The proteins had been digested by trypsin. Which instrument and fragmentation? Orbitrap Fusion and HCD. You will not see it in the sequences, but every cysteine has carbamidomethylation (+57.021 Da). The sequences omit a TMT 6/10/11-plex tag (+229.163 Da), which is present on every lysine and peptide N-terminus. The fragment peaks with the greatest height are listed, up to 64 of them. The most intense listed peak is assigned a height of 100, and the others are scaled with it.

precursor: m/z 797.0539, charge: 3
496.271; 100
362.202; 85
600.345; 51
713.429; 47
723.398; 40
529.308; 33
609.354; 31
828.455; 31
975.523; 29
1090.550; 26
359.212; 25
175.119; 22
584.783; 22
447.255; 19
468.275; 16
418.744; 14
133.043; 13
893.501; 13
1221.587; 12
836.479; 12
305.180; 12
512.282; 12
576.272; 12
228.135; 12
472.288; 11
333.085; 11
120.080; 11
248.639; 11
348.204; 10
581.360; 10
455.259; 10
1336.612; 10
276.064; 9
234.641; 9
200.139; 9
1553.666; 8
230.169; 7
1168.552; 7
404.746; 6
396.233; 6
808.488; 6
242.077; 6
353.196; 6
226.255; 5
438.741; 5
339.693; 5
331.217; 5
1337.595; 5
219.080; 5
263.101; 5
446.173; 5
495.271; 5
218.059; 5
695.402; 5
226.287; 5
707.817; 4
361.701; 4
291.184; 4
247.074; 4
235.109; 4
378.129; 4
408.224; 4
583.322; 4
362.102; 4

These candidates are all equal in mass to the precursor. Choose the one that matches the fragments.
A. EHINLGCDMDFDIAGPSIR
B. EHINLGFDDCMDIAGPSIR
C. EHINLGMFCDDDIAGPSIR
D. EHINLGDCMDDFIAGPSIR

A, EHINLGCDMDFDIAGPSIR.

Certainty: firm, 99%
Assignments: 496.271: b2 | 362.202: b4^2 | 600.345: y6 | 713.429: y7 | 723.398: b4 | 529.308: y5 | 609.354: b3 | 828.455: y8 | 975.523: y9 | 1090.550: y10 | 359.212: b1 | 175.119: y1 | 584.783: b8^2 | 447.255: b6^2 | 468.275: a2 | 418.744: b5^2 | 133.043: imm C(cam) | 893.501: b6 | 1221.587: y11 | 836.479: b5 | 305.180: b3^2 | 512.282: y5-NH3 | 576.272: b8-NH3^2 | 228.135: y4-NH3^2 | 472.288: y4 | 333.085: internal GCD | 120.080: imm F | 248.639: b2^2 | 581.360: a3 | 455.259: y4-NH3 | 1336.612: y12 | 276.064: internal CD | 1553.666: y14 | 230.169: intact tag | 1168.552: b8 | 808.488: a5 | 353.196: b4-H2O^2 | 438.741: b6-NH3^2 | 331.217: a1 | 219.080: internal DM-CO | 263.101: internal DF | 446.173: internal LGCD | 218.059: internal GC | 695.402: a4 | 707.817: b10^2 | 247.074: internal DM | 235.109: internal DF-CO | 378.129: internal DFD | 583.322: y6-NH3 | 362.102: internal DMD